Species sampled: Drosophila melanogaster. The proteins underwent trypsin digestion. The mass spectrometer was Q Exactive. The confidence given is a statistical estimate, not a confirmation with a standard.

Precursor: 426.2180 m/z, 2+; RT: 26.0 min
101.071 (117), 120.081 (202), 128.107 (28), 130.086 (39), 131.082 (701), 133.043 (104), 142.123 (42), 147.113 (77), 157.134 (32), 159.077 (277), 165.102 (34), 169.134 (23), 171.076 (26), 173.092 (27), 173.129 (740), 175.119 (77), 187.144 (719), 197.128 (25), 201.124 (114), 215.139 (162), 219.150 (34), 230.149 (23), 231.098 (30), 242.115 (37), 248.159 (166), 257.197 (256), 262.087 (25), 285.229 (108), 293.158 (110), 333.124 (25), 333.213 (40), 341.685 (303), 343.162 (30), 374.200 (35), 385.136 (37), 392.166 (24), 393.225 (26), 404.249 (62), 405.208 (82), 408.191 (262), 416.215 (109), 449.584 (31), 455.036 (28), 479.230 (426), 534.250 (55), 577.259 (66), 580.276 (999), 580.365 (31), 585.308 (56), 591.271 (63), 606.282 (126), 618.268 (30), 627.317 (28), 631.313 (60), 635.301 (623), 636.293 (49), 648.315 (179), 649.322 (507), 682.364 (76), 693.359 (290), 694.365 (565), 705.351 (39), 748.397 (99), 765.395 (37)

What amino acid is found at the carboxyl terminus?
Lysine [K].

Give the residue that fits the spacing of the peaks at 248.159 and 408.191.
With a residue mass of 160.031, cysteine (C) with carbamidomethylation matches the gap of 160.032.

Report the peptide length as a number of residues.
Number of residues: 8.

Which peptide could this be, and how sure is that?
SAITAC(cam)TK, 99%

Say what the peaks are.
ion	m/z
y1-NH3	130.086
a2	131.082
imm. C(cam)	133.043
y1	147.113
b2	159.077
y2-H2O	230.149
y2	248.159
internal TAC(cam)	333.124
y3	408.191
y4	479.230
y5	580.276
y6	693.359

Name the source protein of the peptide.
PFTAIRE-interacting factor 1B (Pif1B, Q8WTI7), residues 138 to 145; the same sequence is also encoded elsewhere (other genes: 1).

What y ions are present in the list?
y1, y2, y3, y4, y5 and y6.